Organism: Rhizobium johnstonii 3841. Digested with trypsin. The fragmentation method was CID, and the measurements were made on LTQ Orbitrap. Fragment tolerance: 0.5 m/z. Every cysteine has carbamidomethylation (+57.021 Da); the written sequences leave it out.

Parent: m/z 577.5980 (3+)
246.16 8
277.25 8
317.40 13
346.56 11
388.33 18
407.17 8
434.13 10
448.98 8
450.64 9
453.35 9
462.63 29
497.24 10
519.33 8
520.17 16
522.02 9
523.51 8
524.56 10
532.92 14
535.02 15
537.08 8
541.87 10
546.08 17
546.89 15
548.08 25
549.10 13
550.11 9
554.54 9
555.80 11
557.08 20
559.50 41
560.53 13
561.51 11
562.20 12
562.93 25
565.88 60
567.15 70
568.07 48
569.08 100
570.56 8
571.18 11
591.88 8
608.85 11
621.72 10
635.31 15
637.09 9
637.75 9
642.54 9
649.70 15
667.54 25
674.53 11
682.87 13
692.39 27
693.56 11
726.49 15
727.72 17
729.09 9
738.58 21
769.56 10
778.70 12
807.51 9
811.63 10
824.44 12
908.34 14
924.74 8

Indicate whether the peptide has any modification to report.
No, nothing to report.

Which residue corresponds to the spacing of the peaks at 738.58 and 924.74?
The residue mass of tryptophan (W) is 186.08, which matches the gap of 186.16.

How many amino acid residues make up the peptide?
The peptide is 16 residues long.

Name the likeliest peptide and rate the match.
MDHVAIAWDGSCAAAR 99%

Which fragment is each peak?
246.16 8 y2+
277.25 8 unassigned
317.40 13 y3+
346.56 11 unassigned
388.33 18 y4+
407.17 8 unassigned
434.13 10 unassigned
448.98 8 unassigned
450.64 9 unassigned
453.35 9 unassigned
462.63 29 unassigned
497.24 10 y9++
519.33 8 unassigned
520.17 16 unassigned
522.02 9 unassigned
523.51 8 unassigned
524.56 10 unassigned
532.92 14 y10++
535.02 15 unassigned
537.08 8 unassigned
541.87 10 unassigned
546.08 17 unassigned
546.89 15 unassigned
548.08 25 unassigned
549.10 13 unassigned
550.11 9 unassigned
554.54 9 unassigned
555.80 11 unassigned
557.08 20 unassigned
559.50 41 unassigned
560.53 13 unassigned
561.51 11 unassigned
562.20 12 unassigned
562.93 25 unassigned
565.88 60 unassigned
567.15 70 unassigned
568.07 48 unassigned
569.08 100 unassigned
570.56 8 unassigned
571.18 11 unassigned
591.88 8 unassigned
608.85 11 unassigned
621.72 10 unassigned
635.31 15 y6+
637.09 9 unassigned
637.75 9 unassigned
642.54 9 unassigned
649.70 15 unassigned
667.54 25 b6+
674.53 11 unassigned
682.87 13 unassigned
692.39 27 y7+
693.56 11 y7+ iso1
726.49 15 unassigned
727.72 17 unassigned
729.09 9 unassigned
738.58 21 b7+
769.56 10 unassigned
778.70 12 unassigned
807.51 9 y8+
811.63 10 unassigned
824.44 12 unassigned
908.34 14 unassigned
924.74 8 b8+

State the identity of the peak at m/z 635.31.
m/z 635.31 represents y6+, namely the last 6 residues (SCAAAR), charge 1+.

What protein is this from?
UspA domain-containing protein (pRL90031, Q1M8K5), residues 202 to 217.